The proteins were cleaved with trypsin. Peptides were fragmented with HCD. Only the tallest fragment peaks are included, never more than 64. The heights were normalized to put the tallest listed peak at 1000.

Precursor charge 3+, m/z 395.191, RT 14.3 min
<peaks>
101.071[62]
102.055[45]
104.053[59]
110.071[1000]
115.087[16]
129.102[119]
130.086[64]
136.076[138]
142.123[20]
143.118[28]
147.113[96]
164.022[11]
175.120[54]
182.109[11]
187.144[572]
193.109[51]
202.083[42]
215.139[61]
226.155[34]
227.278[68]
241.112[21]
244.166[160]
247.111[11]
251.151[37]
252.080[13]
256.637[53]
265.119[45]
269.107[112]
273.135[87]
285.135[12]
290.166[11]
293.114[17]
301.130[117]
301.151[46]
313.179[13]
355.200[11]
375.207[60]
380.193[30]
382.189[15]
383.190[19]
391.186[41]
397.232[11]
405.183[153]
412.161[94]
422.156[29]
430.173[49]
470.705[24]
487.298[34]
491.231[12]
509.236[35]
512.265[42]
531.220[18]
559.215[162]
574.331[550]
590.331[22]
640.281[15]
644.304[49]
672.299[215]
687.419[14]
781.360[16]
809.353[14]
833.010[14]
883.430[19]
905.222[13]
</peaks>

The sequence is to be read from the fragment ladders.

The precursor, m/z 395.191 with charge state 3+, has neutral mass 1182.551 Da.

We read the y series from the C-terminus, starting from water plus a proton (19.018):
y1 147.113: +128.095 = K
y2 244.166: +97.053 = P
y3 375.207: +131.041 = M
y4 512.265: +137.058 = H
y(n) 883.430: +371.165 = a stretch that the mass alone does not identify
What is left from the last y ion to MH+: 300.13 = possibly H + Y, or N + W (order not shown)

The b ions, taken from the N-terminus, build up from a proton (1.007):
b2 301.130: +300.123 = possibly H + Y, or N + W (order not shown)
b3 430.173: +129.043 = E
b4 559.215: +129.042 = E
b5 672.299: +113.084 = L/I
b6 809.353: +137.054 = H
MH+ minus water minus the last b ion: 356.19 = a stretch that the mass alone does not identify

The steps fix [300.123 Da]EELHMPK, where a mass stands for residues that they leave open. L stands for leucine or isoleucine, which have the same mass.

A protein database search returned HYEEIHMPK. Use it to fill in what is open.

300.123: HY, 300.122 by calculation
Total: 1182.549 Da calculated, 1182.551 Da from the precursor.

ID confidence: very high
Labelled peaks:
147.113,y(1)
244.166,y(2)
375.207,y(3)
512.265,y(4)
256.637,y(4)++
313.179,y(5)++
883.430,y(7)
301.130,b(2)
430.173,b(3)
559.215,b(4)
672.299,b(5)
809.353,b(6)
405.183,b(6)++
470.705,b(7)++
129.102,y(1)-H2O
130.086,y(1)-NH3
226.155,y(2)-H2O
412.161,b(3)-H2O
273.135,a(2)
531.220,a(4)
644.304,a(5)
781.360,a(6)
241.112,int. HM-CO
251.151,int. IH
265.119,int. YE-CO
269.107,int. HM
293.114,int. YE
380.193,int. EIH
382.189,int. IHM
422.156,int. YEE
509.236,int. EEIH
102.055,immonium E
104.053,immonium M
110.071,immonium H
136.076,immonium Y